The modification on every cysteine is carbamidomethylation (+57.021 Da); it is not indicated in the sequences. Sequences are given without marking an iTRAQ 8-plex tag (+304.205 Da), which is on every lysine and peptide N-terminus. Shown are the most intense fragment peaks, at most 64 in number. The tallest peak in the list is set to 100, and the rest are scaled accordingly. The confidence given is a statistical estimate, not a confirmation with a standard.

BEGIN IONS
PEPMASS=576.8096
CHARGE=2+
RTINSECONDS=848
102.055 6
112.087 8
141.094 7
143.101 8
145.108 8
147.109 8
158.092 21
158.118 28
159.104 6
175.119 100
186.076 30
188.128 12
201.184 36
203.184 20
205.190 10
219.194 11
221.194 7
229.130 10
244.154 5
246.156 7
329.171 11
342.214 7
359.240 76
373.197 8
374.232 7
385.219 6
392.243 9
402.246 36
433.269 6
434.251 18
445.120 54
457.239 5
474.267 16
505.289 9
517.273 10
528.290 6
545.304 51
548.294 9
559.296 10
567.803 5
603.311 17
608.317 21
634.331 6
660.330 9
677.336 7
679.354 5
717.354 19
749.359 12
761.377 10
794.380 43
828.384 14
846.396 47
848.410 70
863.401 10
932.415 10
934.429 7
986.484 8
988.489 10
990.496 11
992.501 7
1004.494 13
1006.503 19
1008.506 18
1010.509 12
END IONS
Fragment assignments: imm(R-NH3) 112.087, y(1)-NH3 158.092, y(1) 175.119, y(2)-NH3 229.130, y(2) 246.156, y(3)-NH3 342.214, y(3) 359.240, b(1) 392.243, y(4)-NH3 457.239, y(4) 474.267, y(5) 545.304, precursor-H2O²⁺ 567.803, b(3) 608.317, y(6) 660.330, b(4) 679.354, y(7) 761.377, b(5) 794.380
Shortlist:
1. STDADLAR (0.99)
Mods: only the fixed ones
Chemical formula: C40[13C]7H81N14[15N]O18
Error: -3.7 ppm
Intensity explained: 36%
Bond coverage: 7 of 7
From protein: C-Maf-inducing protein (Cmip, A0A0G2JYB9)
Protein positions: 647-654
Order not shown by the fragments: none

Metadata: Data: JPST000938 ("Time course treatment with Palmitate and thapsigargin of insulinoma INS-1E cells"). The sample comes from Rattus rattus. Recorded for this sample: material: INS-1E insulinoma cells; strain: INS-1E. Digestion enzyme: trypsin. Measured on LTQ Orbitrap Velos (HCD).